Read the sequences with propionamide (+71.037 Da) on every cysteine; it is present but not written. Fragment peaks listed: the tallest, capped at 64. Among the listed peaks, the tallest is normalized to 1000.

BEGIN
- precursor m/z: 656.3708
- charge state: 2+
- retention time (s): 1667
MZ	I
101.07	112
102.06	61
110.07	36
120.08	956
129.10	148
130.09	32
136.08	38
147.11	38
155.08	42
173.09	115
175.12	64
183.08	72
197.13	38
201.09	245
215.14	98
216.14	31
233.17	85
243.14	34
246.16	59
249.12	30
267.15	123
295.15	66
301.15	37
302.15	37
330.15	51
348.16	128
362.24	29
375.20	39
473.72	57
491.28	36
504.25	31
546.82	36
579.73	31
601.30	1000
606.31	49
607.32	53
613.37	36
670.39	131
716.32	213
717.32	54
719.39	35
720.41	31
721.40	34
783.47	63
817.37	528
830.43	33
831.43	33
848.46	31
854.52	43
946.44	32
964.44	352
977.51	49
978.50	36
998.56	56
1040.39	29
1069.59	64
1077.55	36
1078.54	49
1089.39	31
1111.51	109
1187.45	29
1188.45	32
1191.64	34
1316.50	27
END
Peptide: EIAGSAIGPLVER - probable, 90%
Chemical formula: C57H98N16O19 | Theoretical neutral mass: 1310.7194 Da | Intensity explained: 10% | Source protein: endopeptidase La (SAMN02745219_03050, A0A1M6L4L8) | Observed mass: 1310.727 Da | Stretches of unproven order: E1-I2, G4-S5, P9-E12
Labelled peaks: {"a1+": 102.06, "y1+": 175.12, "a2+": 215.14, "b2+": 243.14, "y5+": 613.37, "y6+": 670.39, "y7+": 783.47, "y8+": 854.52, "y10+": 998.56, "y11+": 1069.59}

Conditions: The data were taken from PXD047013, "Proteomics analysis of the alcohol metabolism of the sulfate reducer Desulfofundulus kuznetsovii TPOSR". Biological source: Desulfofundulus sp. TPOSR. Conditions of this sample: strain: TPOSR (DSM 110707); genome: GCF_011393055.1; material: cells; treatment: lactate (20 mM) as electron donor; time: mid-exponential phase. The proteins had been digested by trypsin. The measurements used Orbitrap Exploris 480 as the mass spectrometer and HCD for fragmentation.